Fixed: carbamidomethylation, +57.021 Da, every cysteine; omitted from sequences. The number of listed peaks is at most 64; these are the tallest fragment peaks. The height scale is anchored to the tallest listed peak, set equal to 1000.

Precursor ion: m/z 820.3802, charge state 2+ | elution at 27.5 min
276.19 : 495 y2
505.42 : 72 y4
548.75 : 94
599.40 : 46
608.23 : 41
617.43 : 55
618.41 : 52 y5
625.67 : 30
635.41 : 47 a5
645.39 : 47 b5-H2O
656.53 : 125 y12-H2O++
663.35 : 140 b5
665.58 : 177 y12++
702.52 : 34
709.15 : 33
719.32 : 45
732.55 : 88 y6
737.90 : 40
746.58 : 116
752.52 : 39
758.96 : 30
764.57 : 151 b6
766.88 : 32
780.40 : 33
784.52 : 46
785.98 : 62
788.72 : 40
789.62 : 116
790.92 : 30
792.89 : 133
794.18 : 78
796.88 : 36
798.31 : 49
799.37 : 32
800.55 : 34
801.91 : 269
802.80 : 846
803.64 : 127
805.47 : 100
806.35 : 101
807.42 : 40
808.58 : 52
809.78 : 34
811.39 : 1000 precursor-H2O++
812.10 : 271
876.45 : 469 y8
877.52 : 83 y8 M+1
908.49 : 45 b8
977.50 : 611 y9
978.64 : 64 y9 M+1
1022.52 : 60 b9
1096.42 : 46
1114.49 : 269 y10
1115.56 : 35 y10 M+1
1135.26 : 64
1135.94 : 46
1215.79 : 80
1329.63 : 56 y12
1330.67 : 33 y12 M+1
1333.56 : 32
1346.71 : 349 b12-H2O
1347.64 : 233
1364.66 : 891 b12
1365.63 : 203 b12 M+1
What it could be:
- FYNTHTGSNINDTR, probability 0.99
Mods: none; Molecular formula: C69H102N22O25; Theoretical neutral mass: 1638.7386 Da; Error: +4.4 ppm; Intensity explained: 60%; Backbone bonds with an ion: 8 of 13; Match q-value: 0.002; From protein: E3 ubiquitin-protein ligase linker protein MMS1 (MMS1, Q06211); Location: 546-559; Species: Saccharomyces cerevisiae; Observed mass: 1638.746 Da

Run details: Species: Saccharomyces cerevisiae. Virgin G1 cells cell-surface biotinylated, one synchronized cycle with stable-isotope amino acid labelling of new proteins; mothers and daughters separated; proteins fractionated (24 fractions) and analysed by LC-MS/MS on LTQ Orbitrap. Experimental condition: run type: fraction series; material: mother cells; time: one synchronized cell cycle from virgin G1 cells; fraction: 14. The digesting enzyme was trypsin. Note that the instrument was LTQ Orbitrap. Fragment m/z values are accurate only to about 0.5.